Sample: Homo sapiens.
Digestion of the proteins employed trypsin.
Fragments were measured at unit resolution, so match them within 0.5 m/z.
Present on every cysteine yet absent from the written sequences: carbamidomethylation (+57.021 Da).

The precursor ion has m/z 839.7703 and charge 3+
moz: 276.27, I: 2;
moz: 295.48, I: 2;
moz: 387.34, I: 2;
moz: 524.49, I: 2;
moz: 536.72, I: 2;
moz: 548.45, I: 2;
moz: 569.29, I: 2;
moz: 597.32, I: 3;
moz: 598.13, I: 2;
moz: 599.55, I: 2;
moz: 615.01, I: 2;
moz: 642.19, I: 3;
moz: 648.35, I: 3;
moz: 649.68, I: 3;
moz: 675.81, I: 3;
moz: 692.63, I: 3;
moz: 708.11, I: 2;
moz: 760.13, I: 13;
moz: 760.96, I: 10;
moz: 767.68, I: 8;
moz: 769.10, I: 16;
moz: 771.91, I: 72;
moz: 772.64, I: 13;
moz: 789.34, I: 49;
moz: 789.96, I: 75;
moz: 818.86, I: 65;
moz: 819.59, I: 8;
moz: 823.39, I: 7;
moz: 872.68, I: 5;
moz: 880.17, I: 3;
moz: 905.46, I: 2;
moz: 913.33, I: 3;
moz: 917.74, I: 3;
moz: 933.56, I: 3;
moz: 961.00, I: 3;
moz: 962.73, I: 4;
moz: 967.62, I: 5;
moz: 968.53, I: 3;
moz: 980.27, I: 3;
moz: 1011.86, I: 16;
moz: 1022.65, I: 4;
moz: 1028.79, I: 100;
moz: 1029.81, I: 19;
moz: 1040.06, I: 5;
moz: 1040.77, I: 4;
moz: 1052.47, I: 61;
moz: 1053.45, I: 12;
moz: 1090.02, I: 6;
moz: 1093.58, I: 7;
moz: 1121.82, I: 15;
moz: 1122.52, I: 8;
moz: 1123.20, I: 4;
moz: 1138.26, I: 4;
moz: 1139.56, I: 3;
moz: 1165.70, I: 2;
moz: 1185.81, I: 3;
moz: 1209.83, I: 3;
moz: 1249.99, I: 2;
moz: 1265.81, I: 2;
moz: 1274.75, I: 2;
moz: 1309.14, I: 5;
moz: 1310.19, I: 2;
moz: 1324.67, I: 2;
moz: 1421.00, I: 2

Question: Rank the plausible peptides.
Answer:
- M(+15.99)KGYTLLSEGIDEM(+15.99)VGIIYKPK: 99%

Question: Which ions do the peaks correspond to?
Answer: y7 818.86, y8 +V 917.74, y11 +DEM(+15.99) 1309.14, y18 2+ 1011.86, y19 2+ +Y 1093.58, y20 2+ +G 1121.82, y21 2+ +K 1185.81, b11 1209.83, b6-H2O 692.63, b9-NH3 1022.65, y11 iso1 1310.19